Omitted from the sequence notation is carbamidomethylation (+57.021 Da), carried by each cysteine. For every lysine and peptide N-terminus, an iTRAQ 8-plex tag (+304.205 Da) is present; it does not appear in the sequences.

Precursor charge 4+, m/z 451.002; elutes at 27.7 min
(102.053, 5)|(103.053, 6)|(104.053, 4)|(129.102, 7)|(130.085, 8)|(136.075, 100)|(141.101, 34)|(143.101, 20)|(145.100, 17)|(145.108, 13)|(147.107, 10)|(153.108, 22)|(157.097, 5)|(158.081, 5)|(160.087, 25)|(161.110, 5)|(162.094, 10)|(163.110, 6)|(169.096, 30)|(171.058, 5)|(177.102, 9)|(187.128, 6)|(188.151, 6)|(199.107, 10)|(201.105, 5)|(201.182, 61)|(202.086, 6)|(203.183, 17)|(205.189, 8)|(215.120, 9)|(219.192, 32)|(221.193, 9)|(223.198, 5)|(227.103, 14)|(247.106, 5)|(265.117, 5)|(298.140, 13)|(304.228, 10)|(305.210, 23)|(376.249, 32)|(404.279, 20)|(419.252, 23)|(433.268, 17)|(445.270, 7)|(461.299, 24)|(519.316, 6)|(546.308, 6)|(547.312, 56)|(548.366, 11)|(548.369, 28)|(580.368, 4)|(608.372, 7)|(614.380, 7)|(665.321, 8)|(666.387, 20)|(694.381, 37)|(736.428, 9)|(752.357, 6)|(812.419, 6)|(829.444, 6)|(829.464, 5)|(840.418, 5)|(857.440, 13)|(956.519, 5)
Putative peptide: AGNFYVPAEPK
Confidence: 0.90
Molecular formula: C70[13C]14H129N19[15N]2O22
Matched intensity: 38%
Bond coverage: 7 of 10
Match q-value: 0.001
Source protein: Large ribosomal subunit protein uL30 (Rpl7, P14148)
Residues: 100-110
Organism: Mus musculus
Neutral mass: 1799.979 Da
Residues the ladder does not order: P7-E9, P10-K11
Explained peaks:
mz,ion
102.05,imm. E
136.08,imm. Y
298.14,internal PAE
305.21,tag ion
376.25,b1
433.27,b2
519.32,a3
547.31,b3
548.37,y2
666.39,a4
694.38,b4
829.44,a5
840.42,b5-NH3
857.44,b5
956.52,b6

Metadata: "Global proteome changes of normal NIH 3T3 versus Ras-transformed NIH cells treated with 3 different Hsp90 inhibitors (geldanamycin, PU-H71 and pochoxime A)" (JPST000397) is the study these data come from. Organism: Mus musculus. Experimental condition: material: cultured fibroblast cells; time: 24 h treatment; medium: DMEM with 10% fetal bovine serum; mixed in run: normal NIH-3T3 and Ras-transformed NIH-3T3 cells treated with vehicle (DMSO), geldanamycin, PU-H71 or pochoxime A. The protease used was trypsin. Data were collected on TripleTOF 5600.